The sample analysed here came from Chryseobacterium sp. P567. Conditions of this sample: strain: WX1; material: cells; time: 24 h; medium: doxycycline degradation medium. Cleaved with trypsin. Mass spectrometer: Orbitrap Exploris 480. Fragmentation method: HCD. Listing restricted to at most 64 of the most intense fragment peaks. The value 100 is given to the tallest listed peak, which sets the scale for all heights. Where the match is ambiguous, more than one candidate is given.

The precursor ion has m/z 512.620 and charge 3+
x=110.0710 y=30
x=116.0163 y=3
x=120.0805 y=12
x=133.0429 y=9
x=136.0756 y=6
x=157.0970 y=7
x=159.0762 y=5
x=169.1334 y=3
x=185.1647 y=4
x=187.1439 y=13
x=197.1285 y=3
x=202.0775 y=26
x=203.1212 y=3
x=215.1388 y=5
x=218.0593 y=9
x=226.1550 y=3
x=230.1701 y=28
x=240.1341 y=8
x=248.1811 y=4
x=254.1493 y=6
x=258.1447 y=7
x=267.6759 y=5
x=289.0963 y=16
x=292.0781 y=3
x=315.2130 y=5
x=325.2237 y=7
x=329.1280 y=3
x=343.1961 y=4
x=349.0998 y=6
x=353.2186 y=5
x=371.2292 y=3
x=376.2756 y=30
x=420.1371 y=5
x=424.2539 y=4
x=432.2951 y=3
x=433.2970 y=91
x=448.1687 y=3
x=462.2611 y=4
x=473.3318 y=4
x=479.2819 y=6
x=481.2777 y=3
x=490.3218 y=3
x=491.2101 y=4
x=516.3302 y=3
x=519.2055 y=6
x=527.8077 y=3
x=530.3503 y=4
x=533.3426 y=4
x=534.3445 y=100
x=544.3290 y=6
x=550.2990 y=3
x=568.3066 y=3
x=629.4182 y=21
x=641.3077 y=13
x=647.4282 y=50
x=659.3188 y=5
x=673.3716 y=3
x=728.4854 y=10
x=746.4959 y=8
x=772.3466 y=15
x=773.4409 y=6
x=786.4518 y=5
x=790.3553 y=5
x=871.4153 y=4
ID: VGTIAGC(+57.02)MVLTGK(+229.16)
Probability correct: 99%
Elemental formula: C63[13C]4H119N16[15N]O19S2
Theoretical neutral mass: 1534.8414 Da
Measured neutral mass: 1534.838 Da
Fragment assignments: y1 at 376.2756, y2 at 433.2970, y3 at 534.3445, y3 2+ at 267.6759, y4 at 647.4282, y5 at 746.4959, b2 at 157.0970, b3 at 258.1447, b4 at 371.2292, b7 at 659.3188, b8 at 790.3553, y3-H2O at 516.3302, y4-H2O at 629.4182, y4-H2O 2+ at 315.2130, y5-H2O at 728.4854, b3-H2O at 240.1341, b4-H2O at 353.2186, b5-H2O at 424.2539, b6-H2O at 481.2777, b7-H2O at 641.3077, b8-H2O at 772.3466, b9-H2O at 871.4153, int GT at 159.0762, int TI-CO at 187.1439, int TI-H2O at 197.1285, int TI at 215.1388, int GC(+57.02) at 218.0593, int AGC(+57.02) at 289.0963, int C(+57.02)M at 292.0781, int GTIA at 343.1961, int GC(+57.02)M at 349.0998, int AGC(+57.02)M at 420.1371, int GC(+57.02)MV at 448.1687, immonium C(cam) at 133.0429, tag ion at 230.1701